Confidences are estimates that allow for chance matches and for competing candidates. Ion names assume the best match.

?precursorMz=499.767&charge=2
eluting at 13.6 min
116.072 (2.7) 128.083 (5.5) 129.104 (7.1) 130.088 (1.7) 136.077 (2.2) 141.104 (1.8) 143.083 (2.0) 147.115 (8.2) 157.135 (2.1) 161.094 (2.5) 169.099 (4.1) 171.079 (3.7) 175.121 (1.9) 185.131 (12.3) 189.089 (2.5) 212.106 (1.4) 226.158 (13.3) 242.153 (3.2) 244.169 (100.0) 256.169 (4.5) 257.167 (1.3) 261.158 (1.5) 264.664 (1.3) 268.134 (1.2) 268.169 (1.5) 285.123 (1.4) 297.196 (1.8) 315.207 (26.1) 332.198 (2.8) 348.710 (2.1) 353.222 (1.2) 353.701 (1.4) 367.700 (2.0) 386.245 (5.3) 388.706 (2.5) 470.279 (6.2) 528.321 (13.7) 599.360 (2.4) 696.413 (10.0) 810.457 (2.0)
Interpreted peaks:
147.115,y_1 +K
261.158,y_2 +N
332.198,y_3 +A
528.321,y_5 +PV
264.664,y_5 2+
599.360,y_6 +A
696.413,y_7 +P
348.710,y_7 2+
810.457,y_8 +N
189.089,b_2 +ST
129.104,y_1-H2O
130.088,y_1-NH3
171.079,b_2-H2O
285.123,b_3-H2O
161.094,a_2
268.169,int. APV
Best match: STNPAPVANK
Reliability: 99%
Calculated monoisotopic mass: 997.5193 Da | Measured neutral mass: 997.519 Da | Stretches of unproven order: S1-T2, P6-V7

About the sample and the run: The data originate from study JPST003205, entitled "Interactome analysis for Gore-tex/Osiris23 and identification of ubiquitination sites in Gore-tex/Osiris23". organism=Drosophila melanogaster. The peptides come from proteins digested with trypsin.